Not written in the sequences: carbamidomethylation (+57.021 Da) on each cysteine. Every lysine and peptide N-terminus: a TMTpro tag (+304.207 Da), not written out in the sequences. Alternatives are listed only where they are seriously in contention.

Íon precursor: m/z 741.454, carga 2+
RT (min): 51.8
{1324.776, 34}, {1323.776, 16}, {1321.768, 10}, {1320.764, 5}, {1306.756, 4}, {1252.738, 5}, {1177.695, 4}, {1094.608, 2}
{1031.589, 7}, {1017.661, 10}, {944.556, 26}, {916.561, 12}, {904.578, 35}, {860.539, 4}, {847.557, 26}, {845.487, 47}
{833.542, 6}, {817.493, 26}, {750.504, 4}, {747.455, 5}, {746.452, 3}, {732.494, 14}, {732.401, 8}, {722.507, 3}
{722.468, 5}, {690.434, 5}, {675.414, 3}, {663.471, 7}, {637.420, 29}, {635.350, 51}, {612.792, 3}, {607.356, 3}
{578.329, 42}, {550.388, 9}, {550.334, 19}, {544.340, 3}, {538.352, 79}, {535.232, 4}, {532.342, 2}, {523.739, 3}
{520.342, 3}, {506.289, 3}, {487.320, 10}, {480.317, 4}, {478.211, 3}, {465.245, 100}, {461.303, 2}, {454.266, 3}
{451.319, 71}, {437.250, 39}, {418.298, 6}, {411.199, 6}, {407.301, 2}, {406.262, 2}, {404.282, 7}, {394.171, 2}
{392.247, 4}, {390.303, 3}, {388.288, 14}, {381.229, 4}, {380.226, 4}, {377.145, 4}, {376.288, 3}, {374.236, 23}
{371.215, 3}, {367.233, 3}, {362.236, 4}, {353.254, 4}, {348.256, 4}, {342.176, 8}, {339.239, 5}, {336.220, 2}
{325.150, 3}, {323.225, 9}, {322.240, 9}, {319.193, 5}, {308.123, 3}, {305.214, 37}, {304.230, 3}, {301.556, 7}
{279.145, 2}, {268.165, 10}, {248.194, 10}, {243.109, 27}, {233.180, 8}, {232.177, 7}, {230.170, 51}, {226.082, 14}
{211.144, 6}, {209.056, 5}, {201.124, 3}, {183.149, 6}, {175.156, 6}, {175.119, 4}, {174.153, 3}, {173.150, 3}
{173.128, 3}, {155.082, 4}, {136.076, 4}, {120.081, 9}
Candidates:
* CLGPLVSK (confidence 99%)
PTMs: only the fixed ones | Theoretical neutral mass: 1480.8933 Da | Intensity explained: 60% | Bonds covered: 7 of 7 | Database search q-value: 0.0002 | From protein: Cullin-associated NEDD8-dissociated protein 1 (Cand1, P97536) | Organism: Rattus norvegicus | Precursor neutral mass: 1480.893 Da | Order not fixed by the main ion series: none
Matched peaks: {"y1": 451.319, "y2": 538.352, "y3": 637.420, "y4": 750.504, "y5": 847.557, "y6": 904.578, "y7": 1017.661, "b1": 465.245, "b2": 578.329, "b3": 635.350, "b4": 732.401, "b5": 845.487, "b6": 944.556, "b7": 1031.589, "y2-H2O": 520.342, "y4-H2O": 732.494, "a1": 437.250, "a2": 550.334, "a3": 607.356, "a5": 817.493, "a6": 916.561, "int GP": 155.082, "int PL-CO": 183.149, "int PL": 211.144, "int LGP": 268.165, "int GPLV": 367.233, "intact tag": 305.214}

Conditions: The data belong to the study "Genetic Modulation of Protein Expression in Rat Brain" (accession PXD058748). Source organism: Rattus norvegicus. The sample: material: whole brain. The digest was prepared with trypsin. Instrument = Orbitrap Fusion; fragmentation = HCD.